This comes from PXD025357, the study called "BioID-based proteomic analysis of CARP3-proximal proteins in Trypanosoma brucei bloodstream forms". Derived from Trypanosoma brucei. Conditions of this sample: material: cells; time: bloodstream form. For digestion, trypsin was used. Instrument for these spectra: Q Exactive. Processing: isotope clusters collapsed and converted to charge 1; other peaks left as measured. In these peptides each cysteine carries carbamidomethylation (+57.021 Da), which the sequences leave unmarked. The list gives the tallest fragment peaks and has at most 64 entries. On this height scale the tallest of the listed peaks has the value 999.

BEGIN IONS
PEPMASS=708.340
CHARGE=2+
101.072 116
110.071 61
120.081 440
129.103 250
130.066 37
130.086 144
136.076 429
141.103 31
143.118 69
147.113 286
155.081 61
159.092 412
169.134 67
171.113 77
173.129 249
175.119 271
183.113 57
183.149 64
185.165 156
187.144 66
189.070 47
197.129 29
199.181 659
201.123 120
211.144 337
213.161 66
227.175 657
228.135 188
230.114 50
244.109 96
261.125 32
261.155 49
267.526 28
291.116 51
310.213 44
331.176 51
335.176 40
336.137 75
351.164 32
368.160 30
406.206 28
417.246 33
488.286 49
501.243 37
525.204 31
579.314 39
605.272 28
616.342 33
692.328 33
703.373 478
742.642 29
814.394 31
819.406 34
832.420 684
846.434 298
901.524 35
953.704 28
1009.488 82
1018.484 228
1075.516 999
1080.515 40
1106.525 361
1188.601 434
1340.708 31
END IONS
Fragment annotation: [(120.081, "imm(F)"), (129.103, "y(1)-H2O"), (130.086, "y(1)-NH3"), (136.076, "imm(Y)"), (147.113, "y(1)"), (189.070, "b(2)"), (261.125, "y(2)-NH3"), (335.176, "y(3)"), (336.137, "b(3)"), (406.206, "y(4)"), (846.434, "y(8)"), (1009.488, "y(9)")]
Candidates, best first:
  GMFAYPTELAGMK: near certain, 98%
Modifications: none | Calculated mass: 1414.6625 Da | Cleavages seen: 7 of 12 | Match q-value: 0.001 | Protein match: EF-hand domain-containing protein (Tb10.6k15.3810, Q38AR7) | Location: 174-186 | Precursor neutral mass: 1414.665 Da | Stretches of unproven order: G1-M2, P6-L9, G11-M12